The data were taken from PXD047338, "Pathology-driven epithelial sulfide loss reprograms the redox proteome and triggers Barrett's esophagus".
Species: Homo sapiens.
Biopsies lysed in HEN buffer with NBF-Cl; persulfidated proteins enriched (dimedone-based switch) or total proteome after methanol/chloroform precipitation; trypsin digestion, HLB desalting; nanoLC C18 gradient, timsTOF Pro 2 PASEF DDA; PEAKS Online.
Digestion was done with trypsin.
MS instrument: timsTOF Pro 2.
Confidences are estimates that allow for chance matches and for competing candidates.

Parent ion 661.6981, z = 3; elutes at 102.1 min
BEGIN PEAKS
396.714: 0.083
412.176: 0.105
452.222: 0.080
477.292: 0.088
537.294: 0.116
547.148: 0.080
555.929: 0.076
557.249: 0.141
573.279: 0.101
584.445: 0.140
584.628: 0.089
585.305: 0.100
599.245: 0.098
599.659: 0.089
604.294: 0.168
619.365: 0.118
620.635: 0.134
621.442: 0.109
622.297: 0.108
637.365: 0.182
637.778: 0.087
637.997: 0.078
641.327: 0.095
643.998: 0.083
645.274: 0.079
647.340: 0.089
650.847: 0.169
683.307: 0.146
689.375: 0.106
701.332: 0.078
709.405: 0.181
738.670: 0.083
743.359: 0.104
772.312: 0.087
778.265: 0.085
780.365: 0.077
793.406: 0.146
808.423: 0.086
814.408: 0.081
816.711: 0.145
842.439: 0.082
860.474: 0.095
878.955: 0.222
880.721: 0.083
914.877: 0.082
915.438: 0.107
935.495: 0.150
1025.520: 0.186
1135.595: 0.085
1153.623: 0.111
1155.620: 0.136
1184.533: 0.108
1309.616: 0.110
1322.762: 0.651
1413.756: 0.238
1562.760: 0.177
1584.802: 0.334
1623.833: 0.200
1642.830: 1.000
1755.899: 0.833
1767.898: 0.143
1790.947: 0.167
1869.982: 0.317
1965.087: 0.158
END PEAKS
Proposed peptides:
- LNLGGDFIKESTATTFLR: 90%
Mods: none
Formula: C89H143N23O28
Mass error: +12.7 ppm
Intensity explained: 36%
Backbone bonds with an ion: 8 of 17
Protein match: Protein YIPF4 (YIPF4, Q9BSR8)
Protein positions: 39-56
Measured neutral mass: 1982.072 Da
Peak identities: y7-NH3++ at 396.714, y5-H2O at 619.365, y5 at 637.365, y14++ at 793.406, y17++ at 935.495, y9 at 1025.520, y10-H2O at 1135.595, y10 at 1153.623, y12 at 1413.756, y15 at 1642.830, y16 at 1755.899, b17-H2O at 1790.947, y17 at 1869.982